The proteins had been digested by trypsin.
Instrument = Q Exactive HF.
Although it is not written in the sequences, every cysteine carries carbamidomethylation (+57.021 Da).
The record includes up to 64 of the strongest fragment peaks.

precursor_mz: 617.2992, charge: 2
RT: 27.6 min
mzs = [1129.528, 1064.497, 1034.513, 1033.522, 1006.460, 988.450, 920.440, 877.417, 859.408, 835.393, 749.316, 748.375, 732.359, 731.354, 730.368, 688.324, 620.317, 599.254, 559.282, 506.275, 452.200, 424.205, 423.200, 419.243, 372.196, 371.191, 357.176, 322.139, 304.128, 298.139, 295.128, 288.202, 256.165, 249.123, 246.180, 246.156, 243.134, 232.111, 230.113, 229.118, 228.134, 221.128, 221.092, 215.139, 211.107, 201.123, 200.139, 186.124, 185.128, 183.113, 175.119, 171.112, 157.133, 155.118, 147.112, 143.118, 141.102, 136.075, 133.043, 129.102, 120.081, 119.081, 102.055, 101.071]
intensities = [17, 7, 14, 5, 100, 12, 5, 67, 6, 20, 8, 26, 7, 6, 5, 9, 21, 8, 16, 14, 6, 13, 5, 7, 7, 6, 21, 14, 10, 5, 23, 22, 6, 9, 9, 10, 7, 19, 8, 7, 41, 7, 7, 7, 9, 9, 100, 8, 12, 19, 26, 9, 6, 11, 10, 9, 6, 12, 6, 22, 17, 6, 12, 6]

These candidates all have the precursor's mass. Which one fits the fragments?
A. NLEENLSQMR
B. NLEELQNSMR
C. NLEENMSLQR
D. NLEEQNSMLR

D (NLEEQNSMLR). Matches (b and y ions) = 6 for A, 6 for B, 6 for C and 10 for D.

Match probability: 0.99
What each peak is: immonium Q at 101.071, immonium E at 102.055, y1 at 175.119, a2 at 200.139, b2-NH3 at 211.107, LE-CO internal at 215.139, b2 at 228.134, LE internal at 243.134, y2 at 288.202, b3 at 357.176, y3 at 419.243, y4 at 506.275, y5 at 620.317, y6-H2O at 730.368, y6-NH3 at 731.354, y6 at 748.375, y7-H2O at 859.408, y7 at 877.417, y8-H2O at 988.450, y8 at 1006.460